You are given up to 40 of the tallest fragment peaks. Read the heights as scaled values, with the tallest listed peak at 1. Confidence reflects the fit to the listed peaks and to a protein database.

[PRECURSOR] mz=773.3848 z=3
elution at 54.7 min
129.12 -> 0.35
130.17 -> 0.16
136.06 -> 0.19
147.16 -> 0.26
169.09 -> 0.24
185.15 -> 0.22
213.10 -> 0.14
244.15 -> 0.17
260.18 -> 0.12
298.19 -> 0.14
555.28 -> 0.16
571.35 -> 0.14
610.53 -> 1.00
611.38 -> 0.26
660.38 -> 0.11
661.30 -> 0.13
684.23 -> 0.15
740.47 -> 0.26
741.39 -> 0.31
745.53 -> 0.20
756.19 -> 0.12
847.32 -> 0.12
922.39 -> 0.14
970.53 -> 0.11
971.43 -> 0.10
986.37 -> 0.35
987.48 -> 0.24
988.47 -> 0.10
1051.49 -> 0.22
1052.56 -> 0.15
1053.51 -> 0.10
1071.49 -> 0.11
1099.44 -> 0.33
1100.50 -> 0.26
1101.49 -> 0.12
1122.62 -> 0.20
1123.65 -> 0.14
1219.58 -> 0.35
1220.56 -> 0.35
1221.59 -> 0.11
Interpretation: KAEEIENDGLPAEEQEYLLK
How sure: fairly high, 90%
Mods: none; Share of listed intensity explained: 53%; Order not shown by the fragments: K1-I5, E6-G9, E14-L18
Annotation:
y_1-H2O 129.12
immonium Y 136.06
y_1 147.16
y_2 260.18
b_5 571.35
y_10²⁺ 610.53
y_7 922.39
b_9 986.37
b_9 isotope 987.48
y_8 1051.49
y_8 isotope 1052.56
b_10 1099.44
b_10 isotope 1100.50
y_9 1122.62
y_9 isotope 1123.65
y_10 1219.58

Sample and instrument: Sample: Xenopus laevis. Sample details: material: egg extract; extract: biotinylated H3.3 N-terminal tail peptide pull-down, streptavidin beads. The digesting enzyme was trypsin. Recorded with HCD fragmentation (instrument: Orbitrap Fusion). Low-resolution MS/MS; allow 0.5 m/z on fragment masses.